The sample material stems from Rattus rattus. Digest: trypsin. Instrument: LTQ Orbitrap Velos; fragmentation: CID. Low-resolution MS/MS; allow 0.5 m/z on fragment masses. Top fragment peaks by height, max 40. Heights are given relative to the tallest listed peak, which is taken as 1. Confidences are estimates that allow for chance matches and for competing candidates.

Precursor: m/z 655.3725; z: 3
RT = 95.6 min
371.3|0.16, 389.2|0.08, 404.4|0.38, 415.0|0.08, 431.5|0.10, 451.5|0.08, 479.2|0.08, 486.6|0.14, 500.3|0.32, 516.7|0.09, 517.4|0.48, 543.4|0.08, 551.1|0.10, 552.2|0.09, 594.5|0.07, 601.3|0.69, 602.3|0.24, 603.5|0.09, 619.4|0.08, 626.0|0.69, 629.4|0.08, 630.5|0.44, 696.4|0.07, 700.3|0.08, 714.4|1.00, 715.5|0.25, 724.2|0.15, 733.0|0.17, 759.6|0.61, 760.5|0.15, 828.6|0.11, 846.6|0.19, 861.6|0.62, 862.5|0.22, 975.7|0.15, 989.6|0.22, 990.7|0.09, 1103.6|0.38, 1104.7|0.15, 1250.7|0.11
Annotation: [(371.3, "y3 +LT[-18.0106]R"), (500.3, "y4 +E"), (601.3, "y5 +T"), (714.4, "y6 +L"), (861.6, "y7 +F"), (431.5, "y7++"), (989.6, "y8 +Q"), (404.4, "b1 +[+304.2054]-V"), (517.4, "b2 +L"), (630.5, "b3 +L"), (759.6, "b4 +E"), (846.6, "b5 +S"), (975.7, "b6 +E"), (1103.6, "b7 +Q"), (1250.7, "b8 +F"), (626.0, "b8++"), (733.0, "b10++ +LT"), (696.4, "y6-H2O"), (551.1, "y9-H2O++"), (594.5, "y10-H2O++"), (828.6, "b5-H2O"), (543.4, "b7-H2O++"), (724.2, "b10-H2O++ or y12++"), (602.3, "y5 13C"), (715.5, "y6 13C"), (760.5, "b4 13C"), (862.5, "y7 13C"), (990.7, "y8 13C"), (1104.7, "b7 13C")]
Assignment: [+304.2054]-VLLESEQFLTELT[-18.0106]R, probability 0.55; or [+304.2054]-VLLESEQFLTE[-18.0106]LTR, probability 0.30; or none of these, probability 0.15
The doubt is over which residue is modified.